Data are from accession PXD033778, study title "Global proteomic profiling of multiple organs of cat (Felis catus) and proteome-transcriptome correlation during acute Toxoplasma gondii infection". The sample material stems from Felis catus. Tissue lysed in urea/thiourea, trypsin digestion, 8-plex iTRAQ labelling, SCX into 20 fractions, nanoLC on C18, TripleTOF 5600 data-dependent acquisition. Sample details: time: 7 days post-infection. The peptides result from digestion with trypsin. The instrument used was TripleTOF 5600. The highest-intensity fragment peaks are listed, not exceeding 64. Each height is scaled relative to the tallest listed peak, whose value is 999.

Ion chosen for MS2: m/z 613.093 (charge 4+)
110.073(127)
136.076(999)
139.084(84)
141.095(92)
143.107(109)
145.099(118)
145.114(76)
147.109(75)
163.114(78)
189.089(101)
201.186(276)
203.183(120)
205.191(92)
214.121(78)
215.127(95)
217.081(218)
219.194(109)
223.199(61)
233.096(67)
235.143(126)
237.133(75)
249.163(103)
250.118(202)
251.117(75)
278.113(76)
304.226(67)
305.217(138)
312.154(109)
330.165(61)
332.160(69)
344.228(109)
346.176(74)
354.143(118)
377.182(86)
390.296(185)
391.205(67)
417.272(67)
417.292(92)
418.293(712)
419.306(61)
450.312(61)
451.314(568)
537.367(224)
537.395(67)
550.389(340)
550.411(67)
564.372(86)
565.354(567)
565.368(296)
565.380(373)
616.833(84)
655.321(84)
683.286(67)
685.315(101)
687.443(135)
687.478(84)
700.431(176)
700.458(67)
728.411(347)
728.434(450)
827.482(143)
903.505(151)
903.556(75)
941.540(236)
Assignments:
- 451.314: y1 +K[+304.2054]
- 550.389: y2 +V
- 687.443: y3 +H
- 344.228: y3²⁺
- 903.505: y5 +SE
- 616.833: y8²⁺ +SEL
- 418.293: b1 +[+304.2054]-I
- 565.368: b2 +F
- 728.434: b3 +Y
- 827.482: b4 +V
- 941.540: b5 +N
- 390.296: a1
- 537.367: a2
- 700.431: a3
- 217.081: internal SE
- 237.133: internal HV
- 250.118: internal NY-CO
- 278.113: internal NY
- 312.154: internal LSE-H2O
- 330.165: internal LSE
- 377.182: internal YVN
- 110.073: Imm-H
- 136.076: Imm-Y
Interpretation: [+304.2054]-IFYVNYLSELSEHVK[+304.2054]
How sure: high, 99%
Mods: an iTRAQ 8-plex tag on the N-terminus and an iTRAQ 8-plex tag on K15 | Molecular formula: C101[13C]14H177N25[15N]2O31 | Cleavages seen: 10 of 14 | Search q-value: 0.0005 | Order taken from the database: Y6-L7, S8-L10, S11-E12